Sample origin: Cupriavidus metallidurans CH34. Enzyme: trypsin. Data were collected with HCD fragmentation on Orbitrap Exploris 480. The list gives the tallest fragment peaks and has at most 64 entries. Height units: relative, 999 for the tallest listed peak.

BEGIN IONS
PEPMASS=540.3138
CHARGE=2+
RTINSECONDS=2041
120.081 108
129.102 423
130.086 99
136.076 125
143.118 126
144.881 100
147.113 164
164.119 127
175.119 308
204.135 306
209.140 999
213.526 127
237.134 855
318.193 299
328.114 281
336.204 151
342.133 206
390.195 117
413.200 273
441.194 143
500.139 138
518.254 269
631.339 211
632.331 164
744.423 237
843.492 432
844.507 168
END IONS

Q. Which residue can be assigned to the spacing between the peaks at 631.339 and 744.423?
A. A difference of 113.084 is observed; it matches leucine or isoleucine (L/I), residue mass 113.084.

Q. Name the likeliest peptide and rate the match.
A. HVVLIAGGEGK (prob. 99%)

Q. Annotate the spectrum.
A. [(129.102, "y1-18"), (130.086, "y1-17"), (147.113, "y1"), (204.135, "y2"), (209.140, "a2"), (237.134, "b2"), (318.193, "b3-18"), (336.204, "b3"), (390.195, "y4"), (518.254, "y6"), (631.339, "y7"), (744.423, "y8"), (843.492, "y9")]

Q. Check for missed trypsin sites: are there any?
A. No site was missed.

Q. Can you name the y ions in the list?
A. y1, y2, y4, y6, y7, y8 and y9.

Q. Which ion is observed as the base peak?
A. That peak, m/z 209.140, is a2: the first 2 residues (HV), charge 1+, minus CO.

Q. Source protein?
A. UDP-N-acetylmuramoylalanine--D-glutamate ligase (murD, Q1LIM4), residues 395 to 405.